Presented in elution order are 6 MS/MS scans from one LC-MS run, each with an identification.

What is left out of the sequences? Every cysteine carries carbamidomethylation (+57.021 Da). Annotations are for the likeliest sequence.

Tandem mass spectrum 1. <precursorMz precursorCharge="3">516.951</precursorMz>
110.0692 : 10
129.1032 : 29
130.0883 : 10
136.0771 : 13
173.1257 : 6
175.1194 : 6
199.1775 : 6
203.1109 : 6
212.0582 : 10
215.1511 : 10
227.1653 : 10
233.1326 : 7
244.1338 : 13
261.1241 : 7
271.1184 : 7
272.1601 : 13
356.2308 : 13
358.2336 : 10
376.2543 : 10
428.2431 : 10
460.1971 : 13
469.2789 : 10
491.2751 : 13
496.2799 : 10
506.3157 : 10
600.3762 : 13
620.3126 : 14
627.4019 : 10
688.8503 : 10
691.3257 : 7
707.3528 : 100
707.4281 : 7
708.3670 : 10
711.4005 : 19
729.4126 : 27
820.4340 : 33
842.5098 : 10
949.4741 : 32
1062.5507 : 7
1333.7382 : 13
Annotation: 376.25: y3 | 491.28: y4 | 620.31: y5 | 707.35: y6 | 820.43: y7 | 949.47: y8 | 1062.55: y9 | 1333.74: y12 | 600.38: b6 | 729.41: b7 | 842.51: b8 | 129.10: y1-H2O | 130.09: y1-NH3 | 469.28: b5-H2O | 711.40: b7-H2O | 272.16: int. TGL
Proposed peptide: SKTGLLEISEDKTK, almost certain
Calculated monoisotopic mass: 1547.8407 Da
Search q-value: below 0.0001
Observed mass: 1547.831 Da

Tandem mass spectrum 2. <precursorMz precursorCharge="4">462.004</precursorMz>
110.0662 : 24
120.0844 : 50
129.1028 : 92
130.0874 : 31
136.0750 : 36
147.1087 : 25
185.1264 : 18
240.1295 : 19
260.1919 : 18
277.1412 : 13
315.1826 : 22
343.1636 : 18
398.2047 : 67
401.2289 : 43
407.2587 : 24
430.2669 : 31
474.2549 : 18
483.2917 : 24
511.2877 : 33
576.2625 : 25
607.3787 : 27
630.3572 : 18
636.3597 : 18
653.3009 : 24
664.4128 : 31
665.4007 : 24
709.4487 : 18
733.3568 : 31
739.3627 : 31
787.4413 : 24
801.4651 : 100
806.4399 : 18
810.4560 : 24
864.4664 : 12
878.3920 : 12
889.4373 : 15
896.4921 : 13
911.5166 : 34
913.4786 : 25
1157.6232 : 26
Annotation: 260.19: y2 | 407.26: y3 | 607.38: y5 | 664.41: y6 | 801.47: y7 | 401.23: y7++ | 1157.62: y10 | 129.10: y1-H2O | 130.09: y1-NH3 | 911.52: y8-H2O | 511.29: b5-CH4SO
Proposed peptide: LKGEM[+15.9949]LDLQHGSLFLK, highly likely
Calculated monoisotopic mass: 1843.9866 Da
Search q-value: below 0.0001
Observed mass: 1843.987 Da

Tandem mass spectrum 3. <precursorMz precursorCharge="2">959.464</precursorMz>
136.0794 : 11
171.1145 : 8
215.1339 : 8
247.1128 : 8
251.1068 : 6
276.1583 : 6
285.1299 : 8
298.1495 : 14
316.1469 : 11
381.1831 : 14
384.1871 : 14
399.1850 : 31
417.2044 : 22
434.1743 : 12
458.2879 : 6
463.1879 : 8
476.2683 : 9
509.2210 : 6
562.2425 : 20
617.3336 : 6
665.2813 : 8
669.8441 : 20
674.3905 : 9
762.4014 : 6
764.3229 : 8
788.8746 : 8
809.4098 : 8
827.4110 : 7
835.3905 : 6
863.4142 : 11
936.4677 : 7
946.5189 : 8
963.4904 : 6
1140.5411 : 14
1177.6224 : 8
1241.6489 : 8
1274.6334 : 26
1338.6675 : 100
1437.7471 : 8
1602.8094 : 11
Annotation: 276.16: y2 | 476.27: y4 | 936.47: y8 | 1140.54: y10 | 1338.67: y12 | 669.84: y12++ | 316.15: b3 | 417.20: b4 | 835.39: b8 | 1177.62: y11-CH4SO | 399.19: b4-H2O | 562.24: b5-H2O
Proposed peptide: TDVTYPTGFM[+15.9949]DVVSIEK, almost certain
Calculated monoisotopic mass: 1916.9077 Da
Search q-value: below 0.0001
Observed mass: 1916.913 Da

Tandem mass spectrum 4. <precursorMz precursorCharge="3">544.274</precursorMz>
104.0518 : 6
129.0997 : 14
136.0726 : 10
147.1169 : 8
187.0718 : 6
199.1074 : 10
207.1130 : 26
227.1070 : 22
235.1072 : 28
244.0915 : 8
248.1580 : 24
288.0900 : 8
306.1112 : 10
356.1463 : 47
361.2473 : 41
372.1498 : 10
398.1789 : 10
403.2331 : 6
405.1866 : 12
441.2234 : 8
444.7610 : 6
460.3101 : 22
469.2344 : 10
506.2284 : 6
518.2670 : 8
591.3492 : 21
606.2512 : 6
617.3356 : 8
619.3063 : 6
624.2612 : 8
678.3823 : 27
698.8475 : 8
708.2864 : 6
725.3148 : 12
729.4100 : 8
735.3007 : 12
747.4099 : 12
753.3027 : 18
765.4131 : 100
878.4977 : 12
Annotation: 248.16: y2 | 361.25: y3 | 460.31: y4 | 591.35: y5 | 678.38: y6 | 765.41: y7 | 878.50: y8 | 698.85: y12++ | 235.11: b2 | 624.26: b5 | 753.30: b6 | 747.41: y7-H2O | 606.25: b5-H2O | 735.30: b6-H2O | 207.11: a2 | 725.31: a6 | 306.11: int. SSM | 356.15: int. PEE | 104.05: imm. M | 136.07: imm. Y
Proposed peptide: SFYPEEISSMVLTK, almost certain
Calculated monoisotopic mass: 1629.7960 Da
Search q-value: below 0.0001
Observed mass: 1629.800 Da

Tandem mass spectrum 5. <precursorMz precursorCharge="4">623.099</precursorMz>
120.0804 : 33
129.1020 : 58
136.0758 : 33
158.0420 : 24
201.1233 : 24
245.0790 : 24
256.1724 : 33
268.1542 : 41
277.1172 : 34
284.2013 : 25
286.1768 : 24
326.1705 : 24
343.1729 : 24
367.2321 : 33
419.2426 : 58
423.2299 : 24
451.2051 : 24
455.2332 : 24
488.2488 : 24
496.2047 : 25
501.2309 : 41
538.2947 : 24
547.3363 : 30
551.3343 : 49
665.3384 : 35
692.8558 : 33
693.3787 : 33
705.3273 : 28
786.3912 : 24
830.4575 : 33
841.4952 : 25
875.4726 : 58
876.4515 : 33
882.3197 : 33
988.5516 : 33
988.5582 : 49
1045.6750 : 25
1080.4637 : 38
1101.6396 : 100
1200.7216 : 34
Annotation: 419.24: y3 | 547.34: y4 | 875.47: y7 | 988.56: y8 | 1101.64: y9 | 551.33: y9++ | 1200.72: y10 | 665.34: b6 | 367.23: int. GPLV | 120.08: imm. F | 136.08: imm. Y
Proposed peptide: LTYSTVSGVNGPLVILDNVKFPR, highly likely
Calculated monoisotopic mass: 2488.3690 Da
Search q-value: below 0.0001
Observed mass: 2488.367 Da

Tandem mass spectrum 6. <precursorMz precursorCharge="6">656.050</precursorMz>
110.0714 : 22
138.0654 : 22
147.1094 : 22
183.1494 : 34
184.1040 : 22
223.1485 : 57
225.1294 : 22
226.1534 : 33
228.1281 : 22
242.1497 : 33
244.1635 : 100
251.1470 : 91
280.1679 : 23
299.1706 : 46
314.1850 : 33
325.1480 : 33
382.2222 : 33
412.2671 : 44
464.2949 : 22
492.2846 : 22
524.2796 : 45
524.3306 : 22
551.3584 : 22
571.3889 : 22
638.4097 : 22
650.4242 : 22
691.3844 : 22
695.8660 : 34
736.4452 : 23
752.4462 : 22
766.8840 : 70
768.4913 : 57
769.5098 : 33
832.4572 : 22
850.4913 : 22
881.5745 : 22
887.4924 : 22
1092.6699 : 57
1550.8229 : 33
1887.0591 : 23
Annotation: 147.11: y1 | 244.16: y2 | 768.49: y7 | 881.57: y8 | 1092.67: y10 | 251.15: b2 | 492.28: b4 | 524.28: b9++ | 766.88: b13++ | 887.49: b15++ | 1887.06: b16 | 226.15: y2-H2O | 464.29: a4 | 299.17: int. QAV | 110.07: imm. H
Proposed peptide: HLQLAVRNDEELNKLLGGVTIAQGGVLPNIQAVLLPK, highly likely
Calculated monoisotopic mass: 3930.2419 Da
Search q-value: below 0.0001
Observed mass: 3930.256 Da

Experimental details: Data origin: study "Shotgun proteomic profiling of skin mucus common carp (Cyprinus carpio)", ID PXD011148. The analysed material came from Cyprinus carpio. Sample details: material: skin mucus; treatment: Ichthyophthirius multifiliis exposure by cohabitation; time: 9 days post-exposure; group: exposed 9 days. Protease used: trypsin. Instrument: TripleTOF 5600.